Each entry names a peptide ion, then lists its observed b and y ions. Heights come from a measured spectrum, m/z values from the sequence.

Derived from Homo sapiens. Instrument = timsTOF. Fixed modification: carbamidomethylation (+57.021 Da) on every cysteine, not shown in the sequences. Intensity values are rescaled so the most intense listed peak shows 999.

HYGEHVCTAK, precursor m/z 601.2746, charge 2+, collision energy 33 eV
(301.130,925) [b2]
(479.228,966) [y4]
(487.194,737) [b4]
(578.297,647) [y5]
(624.253,999) [b5]
(715.356,467) [y6]
(723.321,622) [b6]
(883.352,778) [b7]
(901.420,147) [y8]
(1055.436,377) [b9]
(1064.483,352) [y9]

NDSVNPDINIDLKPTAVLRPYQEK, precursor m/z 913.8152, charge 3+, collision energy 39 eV
(317.109,478) [b3]
(416.178,594) [b4]
(530.221,999) [b5]
(627.273,326) [b6]
(651.364,376) [y11^2]
(664.330,398) [y5]
(715.412,521) [y12^2]
(719.862,977) [b13^2]
(771.954,833) [y13^2]
(829.467,492) [y14^2]
(855.384,485) [b8]
(933.515,159) [y7]
(943.031,485) [y16^2]
(999.573,442) [y17^2]
(1057.086,565) [y18^2]
(1105.613,869) [y19^2]
(1162.634,753) [y20^2]
(1212.168,391) [y21^2]
(1297.167,333) [b23^2]
(1301.721,463) [y11]
(1310.622,333) [b12]
(1429.816,333) [y12]

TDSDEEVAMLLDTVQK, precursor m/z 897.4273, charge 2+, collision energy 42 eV
(304.114,282) [b3]
(374.240,313) [y3]
(419.141,339) [b4]
(475.287,308) [y4]
(548.183,252) [b5]
(590.314,999) [y5]
(677.226,261) [b6]
(703.398,356) [y6]
(776.294,521) [b7]
(816.483,769) [y7]
(847.332,391) [b8]
(947.523,269) [y8]
(978.372,169) [b9]
(1018.560,217) [y9]
(1091.456,39) [b10]
(1117.629,61) [y10]
(1246.671,43) [y11]
(1319.567,113) [b12]

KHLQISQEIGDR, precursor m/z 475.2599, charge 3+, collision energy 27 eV
(310.698,999) [b5^2]
(347.167,422) [y3]
(354.214,690) [b6^2]
(379.245,690) [b3]
(418.243,544) [b7^2]
(459.238,520) [y8^2]
(460.251,699) [y4]
(507.304,707) [b4]
(589.294,227) [y5]
(620.388,731) [b5]
(707.420,609) [b6]
(717.353,455) [y6]
(804.385,503) [y7]
(835.478,731) [b7]
(917.469,146) [y8]
(964.521,406) [b8]

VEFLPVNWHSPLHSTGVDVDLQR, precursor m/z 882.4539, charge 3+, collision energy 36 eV
(685.392,741) [b6]
(762.394,709) [y14^2]
(830.924,870) [y15^2]
(901.474,644) [y8]
(980.985,999) [y17^2]
(1079.045,838) [y19^2]
(1122.573,978) [b9]
(1209.122,817) [y21^2]
(1209.605,601) [b10]

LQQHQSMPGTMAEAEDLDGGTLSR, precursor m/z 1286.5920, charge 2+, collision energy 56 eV
(507.267,544) [b4]
(590.326,999) [y6]
(705.353,525) [y7]
(722.358,278) [b6]
(818.437,228) [y8]
(853.398,139) [b7]
(1333.623,171) [y13]